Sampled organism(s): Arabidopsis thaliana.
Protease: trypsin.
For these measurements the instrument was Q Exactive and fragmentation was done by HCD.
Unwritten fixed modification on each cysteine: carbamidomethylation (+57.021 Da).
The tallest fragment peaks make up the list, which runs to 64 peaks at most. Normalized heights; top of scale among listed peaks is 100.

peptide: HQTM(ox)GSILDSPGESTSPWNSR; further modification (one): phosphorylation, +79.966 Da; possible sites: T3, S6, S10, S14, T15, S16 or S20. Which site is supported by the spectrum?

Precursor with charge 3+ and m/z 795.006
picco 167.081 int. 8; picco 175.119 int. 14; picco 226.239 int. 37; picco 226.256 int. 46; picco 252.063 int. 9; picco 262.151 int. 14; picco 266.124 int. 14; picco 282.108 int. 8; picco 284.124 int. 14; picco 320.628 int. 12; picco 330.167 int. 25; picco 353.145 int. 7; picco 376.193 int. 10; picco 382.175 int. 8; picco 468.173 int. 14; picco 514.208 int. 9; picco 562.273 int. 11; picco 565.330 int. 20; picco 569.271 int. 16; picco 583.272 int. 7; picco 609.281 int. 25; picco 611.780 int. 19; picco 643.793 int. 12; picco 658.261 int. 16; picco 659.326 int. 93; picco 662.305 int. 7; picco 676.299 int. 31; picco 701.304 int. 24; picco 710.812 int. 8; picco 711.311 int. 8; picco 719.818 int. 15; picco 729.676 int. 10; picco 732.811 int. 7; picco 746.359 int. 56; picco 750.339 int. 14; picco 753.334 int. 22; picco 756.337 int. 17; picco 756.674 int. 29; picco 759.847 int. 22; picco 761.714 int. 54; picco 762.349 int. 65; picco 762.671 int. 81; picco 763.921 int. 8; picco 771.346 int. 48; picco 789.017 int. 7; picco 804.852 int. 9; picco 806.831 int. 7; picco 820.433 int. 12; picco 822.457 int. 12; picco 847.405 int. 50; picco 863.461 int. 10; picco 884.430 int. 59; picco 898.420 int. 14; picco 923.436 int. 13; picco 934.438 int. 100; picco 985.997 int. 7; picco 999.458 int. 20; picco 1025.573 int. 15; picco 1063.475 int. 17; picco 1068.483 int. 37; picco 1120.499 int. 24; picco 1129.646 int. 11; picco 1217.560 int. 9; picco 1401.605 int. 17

b7 at 771.346, b8 at 884.430 and b9 at 999.458 will fit S10 but will not fit S6. Localization to S10 is in line with y11 2+ at 609.281, y8 at 934.438 and y10 at 1120.499; localization to S14 is not. Modification at S10 explains y11 2+ at 609.281, y7 at 847.405 and y8 at 934.438; modification at T15 does not. The modification is located at S10, i.e. HQTM(ox)GSILDS(ph)PGESTSPWNSR.

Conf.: almost certain
Interpreted peaks:
y1: 175.119
y2: 262.151
b2: 266.124
int(PGE): 284.124
b6-H2O 2+: 320.628
y5 2+: 330.167
y3: 376.193
b4: 514.208
y4: 562.273
b11-H3PO4 2+: 583.272
y11 2+: 609.281
b12-H3PO4 2+: 611.780
y12-H3PO4 2+: 643.793
b6: 658.261
y5: 659.326
b13-H3PO4 2+: 676.299
y13-H3PO4 2+: 701.304
b14-H3PO4 2+: 719.818
y6: 746.359
b7-H2O: 753.334
precursor-H3PO4 3+: 762.349
b7: 771.346
y14 2+: 806.831
b8-CH4SO: 820.433
y7: 847.405
b8: 884.430
y8: 934.438
b9: 999.458
y9: 1063.475
b10-H3PO4: 1068.483
y10: 1120.499
y11: 1217.560
y13-H3PO4: 1401.605